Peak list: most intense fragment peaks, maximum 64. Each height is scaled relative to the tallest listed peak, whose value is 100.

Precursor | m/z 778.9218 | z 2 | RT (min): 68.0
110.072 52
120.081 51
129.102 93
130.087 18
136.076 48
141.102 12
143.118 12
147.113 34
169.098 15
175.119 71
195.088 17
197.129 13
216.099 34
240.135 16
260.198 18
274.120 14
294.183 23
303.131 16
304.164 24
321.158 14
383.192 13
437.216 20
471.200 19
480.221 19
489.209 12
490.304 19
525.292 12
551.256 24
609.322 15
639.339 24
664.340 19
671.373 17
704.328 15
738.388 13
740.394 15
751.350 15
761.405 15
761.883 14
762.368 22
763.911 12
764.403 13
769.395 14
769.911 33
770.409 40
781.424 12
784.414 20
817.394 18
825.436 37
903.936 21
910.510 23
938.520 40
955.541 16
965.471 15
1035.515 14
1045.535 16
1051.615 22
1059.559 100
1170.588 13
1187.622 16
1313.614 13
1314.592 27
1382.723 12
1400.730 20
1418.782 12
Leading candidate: SQSWILSVNPNRR - strong, 90%
Modified residues: none
Chemical formula: C67H109N23O20
Error: +4.6 ppm
Bond coverage: 5 of 12
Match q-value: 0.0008
Protein's organism: Homo sapiens
Neutral mass: 1555.829 Da
Marked peaks:
110.072 52 ?
120.081 51 ?
129.102 93 ?
130.087 18 ?
136.076 48 ?
141.102 12 ?
143.118 12 ?
147.113 34 ?
169.098 15 ?
175.119 71 y1
195.088 17 ?
197.129 13 ?
216.099 34 b2
240.135 16 ?
260.198 18 ?
274.120 14 ?
294.183 23 ?
303.131 16 b3
304.164 24 ?
321.158 14 ?
383.192 13 ?
437.216 20 ?
471.200 19 b4-H2O
480.221 19 ?
489.209 12 b4
490.304 19 ?
525.292 12 y4-NH3
551.256 24 ?
609.322 15 ?
639.339 24 y5-NH3
664.340 19 ?
671.373 17 y11++
704.328 15 ?
738.388 13 ?
740.394 15 ?
751.350 15 ?
761.405 15 ?
761.883 14 ?
762.368 22 ?
763.911 12 ?
764.403 13 ?
769.395 14 ?
769.911 33 prec-H2O++
770.409 40 prec-NH3++
781.424 12 ?
784.414 20 ?
817.394 18 ?
825.436 37 y7-NH3
903.936 21 ?
910.510 23 ?
938.520 40 y8-NH3
955.541 16 y8
965.471 15 ?
1035.515 14 ?
1045.535 16 ?
1051.615 22 ?
1059.559 100 ?
1170.588 13 ?
1187.622 16 ?
1313.614 13 ?
1314.592 27 ?
1382.723 12 b12
1400.730 20 ?
1418.782 12 ?

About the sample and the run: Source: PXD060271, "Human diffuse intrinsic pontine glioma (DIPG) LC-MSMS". The sample is from Homo sapiens. Proteins were subjected to digestion with trypsin. The instrument was Q Exactive HF, and the fragmentation method was HCD.